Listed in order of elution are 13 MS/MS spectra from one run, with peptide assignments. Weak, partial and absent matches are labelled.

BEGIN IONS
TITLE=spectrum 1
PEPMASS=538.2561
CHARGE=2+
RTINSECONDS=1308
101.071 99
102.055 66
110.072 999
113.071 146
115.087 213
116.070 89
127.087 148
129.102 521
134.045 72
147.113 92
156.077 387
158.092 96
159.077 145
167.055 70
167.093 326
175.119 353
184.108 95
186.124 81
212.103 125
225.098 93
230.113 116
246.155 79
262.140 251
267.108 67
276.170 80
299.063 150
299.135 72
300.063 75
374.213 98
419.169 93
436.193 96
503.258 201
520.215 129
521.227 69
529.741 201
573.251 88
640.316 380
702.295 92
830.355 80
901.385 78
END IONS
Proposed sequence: [Delta:H(2)C(2)]-QGSHHEQAR, highly likely
Calculated mass: 1074.4955 Da; Mass error: +2.0 ppm; Bond coverage: 7 of 8; Taxon: Homo sapiens
Peaks accounted for: imm. Q = 101.071, imm. E = 102.055, imm. H = 110.072, a1 = 127.087, y1-NH3 = 158.092, y1 = 175.119, a2 = 184.108, b2 = 212.103, internal SH = 225.098, y2 = 246.155, internal HE = 267.108, b3 = 299.135, y3 = 374.213, b4-NH3 = 419.169, b4 = 436.193, y4 = 503.258, precursor-NH3^2+ = 529.741, b5 = 573.251, y5 = 640.316, b6 = 702.295, b7 = 830.355, b8 = 901.385

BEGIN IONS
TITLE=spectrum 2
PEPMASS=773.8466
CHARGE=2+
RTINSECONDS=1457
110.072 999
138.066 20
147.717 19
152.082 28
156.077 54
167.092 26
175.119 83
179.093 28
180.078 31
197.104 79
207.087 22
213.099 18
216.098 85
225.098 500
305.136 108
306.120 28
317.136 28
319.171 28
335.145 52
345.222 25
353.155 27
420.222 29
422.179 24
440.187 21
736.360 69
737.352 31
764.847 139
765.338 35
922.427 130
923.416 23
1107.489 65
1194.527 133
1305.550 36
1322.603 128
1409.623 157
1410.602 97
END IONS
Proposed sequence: HSQSGQGQ[Deamidated]STQTGSR, more likely than not; else HSQSGQGQSTQ[Deamidated]TGSR, less likely
The fragments leave the site open.
Taxon: Homo sapiens
Peaks accounted for (first sequence): imm. H = 110.072, y1 = 175.119, a2 = 197.104, b2-H2O = 207.087, internal SQ = 216.098, b2 = 225.098, y3 = 319.171, b3-H2O = 335.145, b3 = 353.155, y4 = 420.222, b4-H2O = 422.179, b4 = 440.187, y7 = 736.360, precursor-H2O^2+ = 764.847, precursor-NH3^2+ = 765.338, y9 = 922.427, y11 = 1107.489, y12 = 1194.527, y13-NH3 = 1305.550, y13 = 1322.603, y14 = 1409.623

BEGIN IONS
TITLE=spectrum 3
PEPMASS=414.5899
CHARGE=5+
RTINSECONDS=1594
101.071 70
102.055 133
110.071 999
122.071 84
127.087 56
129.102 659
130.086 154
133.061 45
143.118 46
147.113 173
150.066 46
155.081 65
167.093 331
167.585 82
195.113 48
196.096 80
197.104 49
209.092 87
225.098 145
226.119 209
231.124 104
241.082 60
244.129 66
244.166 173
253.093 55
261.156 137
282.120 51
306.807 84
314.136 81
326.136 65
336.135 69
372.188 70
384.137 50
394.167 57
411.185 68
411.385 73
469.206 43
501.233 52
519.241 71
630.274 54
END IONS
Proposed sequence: none found

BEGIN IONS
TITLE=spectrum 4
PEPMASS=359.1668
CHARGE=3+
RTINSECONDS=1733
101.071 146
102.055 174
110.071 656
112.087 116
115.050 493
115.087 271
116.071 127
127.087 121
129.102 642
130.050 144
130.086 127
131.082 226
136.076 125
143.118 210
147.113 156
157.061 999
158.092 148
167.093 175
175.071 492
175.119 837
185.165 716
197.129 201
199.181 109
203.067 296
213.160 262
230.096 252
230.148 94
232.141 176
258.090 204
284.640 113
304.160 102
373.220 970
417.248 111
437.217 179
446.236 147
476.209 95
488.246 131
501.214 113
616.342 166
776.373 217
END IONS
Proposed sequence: SDPC[Carbamidomethyl]KDPTR, almost certain
Molecular formula: C42H70N14O17S; Calculated mass: 1074.4764 Da; Mass error: +2.0 ppm; Bond coverage: 6 of 8; Taxon: Homo sapiens; Cleavage: one end was not made by the enzyme
Peaks accounted for: imm. R-NH3 = 112.087, y1-NH3 = 158.092, a2 = 175.071, y1 = 175.119, b2 = 203.067, y3 = 373.220, y7^2+ = 437.217, y4 = 488.246, internal DPC[Carbamidomethyl]K = 501.214, y5 = 616.342, y6 = 776.373

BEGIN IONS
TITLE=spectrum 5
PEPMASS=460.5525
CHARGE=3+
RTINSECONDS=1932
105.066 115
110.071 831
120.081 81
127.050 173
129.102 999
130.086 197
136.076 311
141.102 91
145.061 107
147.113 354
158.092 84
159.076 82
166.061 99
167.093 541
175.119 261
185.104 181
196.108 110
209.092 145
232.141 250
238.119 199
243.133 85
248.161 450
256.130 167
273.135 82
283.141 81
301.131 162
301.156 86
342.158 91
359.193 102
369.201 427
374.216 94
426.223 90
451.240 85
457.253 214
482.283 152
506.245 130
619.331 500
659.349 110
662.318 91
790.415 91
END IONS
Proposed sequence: [Carbamidomethyl]-SQHGESGSAIHGR, less likely; else SQH[Carbamidomethyl]GESGSAIHGR, less likely
The fragments leave the site open.
Peaks accounted for (first sequence): imm. H = 110.071, b1 = 145.061, y1-NH3 = 158.092, y1 = 175.119, y3^2+ = 185.104, y2 = 232.141, y3 = 369.201, y4 = 482.283

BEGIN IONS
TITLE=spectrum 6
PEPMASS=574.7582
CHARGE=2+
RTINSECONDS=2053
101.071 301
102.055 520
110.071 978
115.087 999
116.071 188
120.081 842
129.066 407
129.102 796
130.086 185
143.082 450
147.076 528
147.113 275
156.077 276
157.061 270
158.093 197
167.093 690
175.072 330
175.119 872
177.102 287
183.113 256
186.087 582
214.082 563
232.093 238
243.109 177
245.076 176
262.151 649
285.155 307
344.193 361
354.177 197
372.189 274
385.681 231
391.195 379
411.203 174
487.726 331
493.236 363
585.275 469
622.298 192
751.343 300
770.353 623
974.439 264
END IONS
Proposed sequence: SSGFGQH[Carbamidomethyl]ESR, more likely than not
Peaks accounted for: imm. Q = 101.071, imm. E = 102.055, imm. H = 110.071, imm. F = 120.081, a2 = 147.076, b2-H2O = 157.061, y1-NH3 = 158.093, b2 = 175.072, y1 = 175.119, internal GQ = 186.087, b3-H2O = 214.082, b3 = 232.093, y2 = 262.151, y6^2+ = 385.681, y3 = 391.195, y8^2+ = 487.726, y4 = 585.275, y6 = 770.353, y8 = 974.439

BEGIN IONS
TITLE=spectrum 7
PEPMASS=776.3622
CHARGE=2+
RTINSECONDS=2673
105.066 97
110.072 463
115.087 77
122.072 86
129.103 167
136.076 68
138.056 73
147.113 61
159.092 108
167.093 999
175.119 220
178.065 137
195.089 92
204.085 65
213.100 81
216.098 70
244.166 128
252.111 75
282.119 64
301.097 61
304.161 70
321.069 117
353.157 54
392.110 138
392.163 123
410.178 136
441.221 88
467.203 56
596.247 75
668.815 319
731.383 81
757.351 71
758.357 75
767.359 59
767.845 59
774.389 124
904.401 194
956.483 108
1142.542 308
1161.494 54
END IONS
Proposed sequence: SQH[Carbamidomethyl]GESESIVHER, more likely than not
Peaks accounted for: imm. H = 110.072, y1 = 175.119, b2 = 216.098, y2 = 304.161, b3 = 410.178, y3 = 441.221, b4 = 467.203, b5 = 596.247, y11^2+ = 668.815, precursor-H2O^2+ = 767.359, precursor-NH3^2+ = 767.845, y8 = 956.483, y10 = 1142.542

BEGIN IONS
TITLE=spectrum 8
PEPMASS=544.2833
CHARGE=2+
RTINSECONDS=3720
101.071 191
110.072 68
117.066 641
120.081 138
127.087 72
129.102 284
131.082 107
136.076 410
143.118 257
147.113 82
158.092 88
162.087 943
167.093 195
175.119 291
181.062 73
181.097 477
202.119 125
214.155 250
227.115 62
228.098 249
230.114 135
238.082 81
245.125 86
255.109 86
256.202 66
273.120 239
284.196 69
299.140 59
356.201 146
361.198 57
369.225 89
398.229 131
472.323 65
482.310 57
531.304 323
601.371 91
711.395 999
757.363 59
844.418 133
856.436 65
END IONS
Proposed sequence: YEH[Carbamidomethyl]ELALR, about even
Peaks accounted for: imm. H = 110.072, imm. Y = 136.076, y1-NH3 = 158.092, y1 = 175.119, y6^2+ = 398.229, y4 = 472.323, y5 = 601.371

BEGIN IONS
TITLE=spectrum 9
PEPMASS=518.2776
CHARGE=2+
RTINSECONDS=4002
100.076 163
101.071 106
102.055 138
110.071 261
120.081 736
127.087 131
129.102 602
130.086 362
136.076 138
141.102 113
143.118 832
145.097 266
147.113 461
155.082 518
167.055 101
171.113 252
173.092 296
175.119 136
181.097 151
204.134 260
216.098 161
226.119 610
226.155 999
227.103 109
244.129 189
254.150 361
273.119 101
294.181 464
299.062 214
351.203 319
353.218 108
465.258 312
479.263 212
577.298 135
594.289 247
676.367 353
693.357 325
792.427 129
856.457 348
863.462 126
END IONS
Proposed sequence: no reliable match

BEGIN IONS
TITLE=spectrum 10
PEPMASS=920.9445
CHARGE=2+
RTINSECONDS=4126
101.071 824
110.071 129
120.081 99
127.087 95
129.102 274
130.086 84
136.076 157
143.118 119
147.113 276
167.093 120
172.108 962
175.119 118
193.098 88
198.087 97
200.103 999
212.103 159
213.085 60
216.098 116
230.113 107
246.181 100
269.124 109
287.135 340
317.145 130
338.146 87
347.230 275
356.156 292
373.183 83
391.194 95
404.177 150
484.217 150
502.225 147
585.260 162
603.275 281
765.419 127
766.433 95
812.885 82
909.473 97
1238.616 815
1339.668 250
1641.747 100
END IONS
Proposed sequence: [Carbamidomethyl]-AASSQTPTMC[Carbamidomethyl]TTTVTVK, more likely than not
Peaks accounted for: a1 = 101.071, y1-H2O = 129.102, y1-NH3 = 130.086, y1 = 147.113, a2 = 172.108, internal SQ-H2O = 198.087, b2 = 200.103, internal QT-H2O = 212.103, internal SQ = 216.098, internal QT = 230.113, y2 = 246.181, b3-H2O = 269.124, b3 = 287.135, internal SQT = 317.145, y3 = 347.230, b4-H2O = 356.156, internal SSQT = 404.177, b5-H2O = 484.217, b5 = 502.225, b6-H2O = 585.260, b6 = 603.275, y15-NH3^2+ = 812.885, y8 = 909.473, y11 = 1238.616, y12 = 1339.668

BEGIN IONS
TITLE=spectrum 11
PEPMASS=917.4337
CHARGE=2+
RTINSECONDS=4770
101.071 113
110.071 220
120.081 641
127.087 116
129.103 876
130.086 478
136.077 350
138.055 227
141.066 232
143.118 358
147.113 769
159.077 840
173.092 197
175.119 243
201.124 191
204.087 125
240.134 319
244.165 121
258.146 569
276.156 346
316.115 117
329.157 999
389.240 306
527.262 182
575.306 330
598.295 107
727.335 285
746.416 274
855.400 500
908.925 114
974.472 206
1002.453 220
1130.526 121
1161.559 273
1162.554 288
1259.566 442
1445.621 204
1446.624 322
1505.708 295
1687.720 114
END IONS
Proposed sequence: KFGYVDFE[Carbamidomethyl]SAEDLEK, less likely; else KFGYVD[Carbamidomethyl]FESAEDLEK, less likely; else KFGYVDFESAE[Carbamidomethyl]DLEK, less likely
The fragments leave the site open.
Peaks accounted for (first sequence): imm. F = 120.081, y1-H2O = 129.103, y1-NH3 = 130.086, imm. Y = 136.077, y1 = 147.113, y2-H2O = 258.146, y2 = 276.156, internal AED = 316.115, y3 = 389.240, precursor-NH3^2+ = 908.925, b9 = 1130.526, b12 = 1445.621, b12 isotope = 1446.624

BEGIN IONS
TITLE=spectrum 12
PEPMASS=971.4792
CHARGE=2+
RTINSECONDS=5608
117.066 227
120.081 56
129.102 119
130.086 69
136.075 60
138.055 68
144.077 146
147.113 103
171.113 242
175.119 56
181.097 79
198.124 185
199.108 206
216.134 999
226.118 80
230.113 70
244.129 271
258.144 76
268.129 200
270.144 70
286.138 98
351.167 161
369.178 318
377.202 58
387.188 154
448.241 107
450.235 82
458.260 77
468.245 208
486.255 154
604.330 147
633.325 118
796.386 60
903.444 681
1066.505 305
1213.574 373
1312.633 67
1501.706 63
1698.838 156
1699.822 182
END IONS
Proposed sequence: [Carbamidomethyl]-SVPTSTVFYPSDGVATEK, more likely than not
Peaks accounted for: a1 = 117.066, imm. F = 120.081, y1-H2O = 129.102, y1-NH3 = 130.086, imm. Y = 136.075, y1 = 147.113, internal VA = 171.113, internal PT-H2O = 181.097, internal PT = 199.108, a2 = 216.134, b2-H2O = 226.118, b2 = 244.129, y2-H2O = 258.144, internal PTS-H2O = 268.129, internal PTS = 286.138, y3 = 377.202, internal PTST = 387.188, y4 = 448.241, internal PTSTV = 486.255, y6 = 604.330, internal PTSTVF = 633.325, y9 = 903.444, y10 = 1066.505, y11 = 1213.574, y12 = 1312.633, y16 = 1698.838

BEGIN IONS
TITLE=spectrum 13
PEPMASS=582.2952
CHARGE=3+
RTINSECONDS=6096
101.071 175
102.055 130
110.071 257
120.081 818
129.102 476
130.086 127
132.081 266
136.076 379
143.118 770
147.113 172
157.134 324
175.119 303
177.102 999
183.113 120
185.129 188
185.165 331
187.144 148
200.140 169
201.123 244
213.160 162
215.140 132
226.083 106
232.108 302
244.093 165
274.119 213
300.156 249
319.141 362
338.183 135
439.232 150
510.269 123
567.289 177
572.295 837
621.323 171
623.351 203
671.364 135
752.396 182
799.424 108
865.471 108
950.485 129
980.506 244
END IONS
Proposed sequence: [Carbamidomethyl]-FNLTGLNEQVPHYR, about even
Peaks accounted for: imm. Q = 101.071, imm. E = 102.055, imm. H = 110.071, imm. F = 120.081, imm. Y = 136.076, y1 = 175.119, a1 = 177.102, internal LT-CO = 187.144, internal LT = 215.140, internal NE-H2O = 226.083, internal NE = 244.093, b2 = 319.141, y2 = 338.183, y4 = 572.295, y5 = 671.364, y6 = 799.424

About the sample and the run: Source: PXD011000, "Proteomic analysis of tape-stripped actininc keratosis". The sample was taken from Homo sapiens. The sample: material: skin stratum corneum (tape strip); clinical group: actinic keratosis lesion. Proteins were subjected to digestion with trypsin. Which instrument and fragmentation? Q Exactive and HCD.